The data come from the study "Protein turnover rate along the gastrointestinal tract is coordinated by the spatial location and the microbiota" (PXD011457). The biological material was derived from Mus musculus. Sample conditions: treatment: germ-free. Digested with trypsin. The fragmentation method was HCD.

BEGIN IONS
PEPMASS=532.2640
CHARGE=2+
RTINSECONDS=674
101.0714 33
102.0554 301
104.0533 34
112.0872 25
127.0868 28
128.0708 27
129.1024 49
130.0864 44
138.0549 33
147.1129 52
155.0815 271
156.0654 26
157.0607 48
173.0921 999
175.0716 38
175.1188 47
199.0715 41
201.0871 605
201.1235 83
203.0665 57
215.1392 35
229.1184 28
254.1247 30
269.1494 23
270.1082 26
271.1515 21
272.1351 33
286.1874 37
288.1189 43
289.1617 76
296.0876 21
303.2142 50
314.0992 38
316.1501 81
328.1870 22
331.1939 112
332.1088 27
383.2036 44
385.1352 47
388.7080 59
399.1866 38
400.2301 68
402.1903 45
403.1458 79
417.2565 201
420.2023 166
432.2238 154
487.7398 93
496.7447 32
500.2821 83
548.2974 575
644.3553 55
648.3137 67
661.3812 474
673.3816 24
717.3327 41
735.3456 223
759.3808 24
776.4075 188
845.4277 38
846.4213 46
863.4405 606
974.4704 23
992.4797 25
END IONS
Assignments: 147.1129 is y1 | 303.2142 is y2 | 417.2565 is y3 | 548.2974 is y4 | 661.3812 is y5 | 331.1939 is y5(2+) | 776.4075 is y6 | 388.7080 is y6(2+) | 863.4405 is y7 | 432.2238 is y7(2+) | 992.4797 is y8 | 496.7447 is y8(2+) | 201.0871 is b2 | 288.1189 is b3 | 403.1458 is b4 | 129.1024 is y1-H2O | 130.0864 is y1-NH3 | 286.1874 is y2-NH3 | 400.2301 is y3-NH3 | 644.3553 is y5-NH3 | 759.3808 is y6-NH3 | 845.4277 is y7-H2O | 846.4213 is y7-NH3 | 974.4704 is y8-H2O | 487.7398 is y8-H2O(2+) | 270.1082 is b3-H2O | 385.1352 is b4-H2O | 173.0921 is a2 | 175.0716 is internal SD-CO | 201.1235 is internal DI-CO | 203.0665 is internal SD | 229.1184 is internal DI | 271.1515 is internal NR | 314.0992 is internal ESD-H2O | 316.1501 is internal SDI | 332.1088 is internal ESD | 402.1903 is internal MNR | 102.0554 is immonium E | 104.0533 is immonium M | 112.0872 is immonium R-NH3
Likeliest peptide: AESDIMNRK
Probability correct: 99%
Explained intensity: 79%; Cleavages seen: 8 of 8; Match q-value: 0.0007; Protein match: Potassium-transporting ATPase alpha chain 2 (Atp12a, Q9Z1W8); Order taken from the database: none